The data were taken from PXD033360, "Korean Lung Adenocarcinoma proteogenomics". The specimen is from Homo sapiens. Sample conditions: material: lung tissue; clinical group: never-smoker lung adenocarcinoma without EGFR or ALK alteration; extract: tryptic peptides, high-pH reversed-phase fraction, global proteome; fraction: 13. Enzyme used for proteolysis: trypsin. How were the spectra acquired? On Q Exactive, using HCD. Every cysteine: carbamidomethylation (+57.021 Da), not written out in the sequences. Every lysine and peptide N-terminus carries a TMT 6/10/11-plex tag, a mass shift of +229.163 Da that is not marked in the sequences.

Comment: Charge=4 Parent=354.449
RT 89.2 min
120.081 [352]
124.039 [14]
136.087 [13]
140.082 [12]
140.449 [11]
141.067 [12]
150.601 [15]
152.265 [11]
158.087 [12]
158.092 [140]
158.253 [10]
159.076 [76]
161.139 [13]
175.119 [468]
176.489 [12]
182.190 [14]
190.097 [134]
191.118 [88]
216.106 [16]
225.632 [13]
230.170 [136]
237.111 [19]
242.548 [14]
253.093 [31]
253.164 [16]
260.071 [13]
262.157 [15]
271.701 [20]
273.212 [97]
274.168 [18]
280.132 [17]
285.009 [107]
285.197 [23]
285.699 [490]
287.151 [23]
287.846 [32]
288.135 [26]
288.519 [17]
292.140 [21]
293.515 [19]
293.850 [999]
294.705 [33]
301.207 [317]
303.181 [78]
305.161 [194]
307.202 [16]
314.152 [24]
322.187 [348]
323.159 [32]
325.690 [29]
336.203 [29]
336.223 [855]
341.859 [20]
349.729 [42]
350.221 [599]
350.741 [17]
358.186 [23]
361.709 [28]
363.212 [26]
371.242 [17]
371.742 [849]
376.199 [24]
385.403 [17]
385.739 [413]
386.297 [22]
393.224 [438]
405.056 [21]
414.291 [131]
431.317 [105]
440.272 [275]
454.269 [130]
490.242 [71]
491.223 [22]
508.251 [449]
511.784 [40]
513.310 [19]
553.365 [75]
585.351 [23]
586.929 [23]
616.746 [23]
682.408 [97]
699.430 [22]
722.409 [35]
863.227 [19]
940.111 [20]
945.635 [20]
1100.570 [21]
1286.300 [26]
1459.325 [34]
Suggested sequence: ALREAHDAFR - 99%
Modifications: only the fixed ones; Elemental formula: C59[13C]4H100N19[15N]O17; Bonds covered: 9 of 9; Species: Homo sapiens; Residues the ladder does not order: none
Labelled peaks:
* 120.081 = imm(F)
* 158.092 = y1-17
* 175.119 = y1
* 230.170 = cleaved tag
* 253.093 = int. HD
* 273.212 = a1
* 285.699 = b3(2+)
* 301.207 = b1
* 303.181 = b6(3+)
* 305.161 = y2-17
* 314.152 = y5-18(2+)
* 322.187 = y2
* 323.159 = y5(2+)
* 350.221 = b4(2+)
* 376.199 = y3-17
* 385.739 = b5(2+)
* 386.297 = a2
* 393.224 = y3
* 414.291 = b2
* 454.269 = b6(2+)
* 490.242 = y4-18
* 491.223 = y4-17
* 508.251 = y4
* 511.784 = b7(2+)
* 553.365 = b3-17
* 682.408 = b4-17
* 699.430 = b4